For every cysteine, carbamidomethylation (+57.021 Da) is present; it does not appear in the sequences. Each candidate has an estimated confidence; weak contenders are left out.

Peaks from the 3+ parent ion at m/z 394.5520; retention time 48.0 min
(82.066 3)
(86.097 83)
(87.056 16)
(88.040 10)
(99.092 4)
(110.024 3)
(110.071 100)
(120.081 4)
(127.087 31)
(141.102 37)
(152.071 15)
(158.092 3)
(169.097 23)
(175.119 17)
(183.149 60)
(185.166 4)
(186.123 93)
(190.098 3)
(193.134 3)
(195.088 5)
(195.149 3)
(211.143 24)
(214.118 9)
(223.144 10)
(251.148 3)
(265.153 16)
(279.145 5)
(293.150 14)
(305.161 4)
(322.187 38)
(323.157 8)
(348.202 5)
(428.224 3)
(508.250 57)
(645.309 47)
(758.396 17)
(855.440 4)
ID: NVLPIHGEFR [confident, 99%]
PTMs: none
Calculated monoisotopic mass: 1180.6353 Da
Bond coverage: 7 of 9
Observed mass: 1180.634 Da
Residues whose order the peaks leave open: N1-V2, G7-E8
Fragment ions:
* 86.097 = immonium L/I
* 87.056 = a1
* 110.071 = immonium H
* 120.081 = immonium F
* 158.092 = y1-NH3
* 175.119 = y1
* 183.149 = int. LP-CO
* 186.123 = a2
* 195.088 = int. HG
* 211.143 = int. LP
* 214.118 = b2
* 251.148 = int. IH
* 305.161 = y2-NH3
* 322.187 = y2
* 323.157 = y5^2
* 348.202 = int. PIH
* 428.224 = y7^2
* 508.250 = y4
* 645.309 = y5
* 758.396 = y6
* 855.440 = y7

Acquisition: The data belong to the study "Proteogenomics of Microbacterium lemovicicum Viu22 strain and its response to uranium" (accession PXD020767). Biological source: Microbacterium sp. LEw-1055. Recorded for this sample: strain: Viu22. The sample was digested using trypsin. Recorded on Q Exactive HF.